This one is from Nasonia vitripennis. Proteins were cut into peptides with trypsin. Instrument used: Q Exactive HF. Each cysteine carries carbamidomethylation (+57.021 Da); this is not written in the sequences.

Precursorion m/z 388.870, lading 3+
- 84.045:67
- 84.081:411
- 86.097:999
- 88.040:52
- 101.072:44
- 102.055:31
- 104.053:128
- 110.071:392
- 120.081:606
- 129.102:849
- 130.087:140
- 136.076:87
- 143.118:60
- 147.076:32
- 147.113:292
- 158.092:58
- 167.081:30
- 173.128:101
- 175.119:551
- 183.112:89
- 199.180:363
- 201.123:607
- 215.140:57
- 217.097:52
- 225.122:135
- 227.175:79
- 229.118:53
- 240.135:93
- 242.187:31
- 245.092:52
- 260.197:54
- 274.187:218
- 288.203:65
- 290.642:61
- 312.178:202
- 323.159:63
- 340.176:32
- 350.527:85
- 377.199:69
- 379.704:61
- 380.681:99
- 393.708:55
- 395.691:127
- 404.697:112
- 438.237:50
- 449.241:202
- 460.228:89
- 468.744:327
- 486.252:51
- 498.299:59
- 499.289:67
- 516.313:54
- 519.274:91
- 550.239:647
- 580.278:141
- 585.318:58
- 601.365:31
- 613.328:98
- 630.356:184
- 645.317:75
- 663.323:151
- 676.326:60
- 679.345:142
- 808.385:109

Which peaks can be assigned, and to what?
  175.12 y(1) +R
  312.18 y(2) +H
  449.24 y(3) +H
  225.12 y(3)++
  580.28 y(4) +M
  290.64 y(4)++
  679.35 y(5) +V
  340.18 y(5)++
  808.39 y(6) +E
  404.70 y(6)++
  468.74 y(7)++ +K
  350.53 y(8)+++ +L
  229.12 b(2) +DL
  486.25 b(4) +KE
  585.32 b(5) +V
  158.09 y(1)-NH3
  395.69 y(6)-H2O++
  460.23 y(7)-NH3++
  88.04 a(1)
  201.12 a(2)
  242.19 internal-LK
  84.05 imm. E-H2O
  84.08 imm. K-NH3
  86.10 imm. L/I
  102.06 imm. E
  104.05 imm. M
  110.07 imm. H

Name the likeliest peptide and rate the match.
DLKEVMHHR (99%)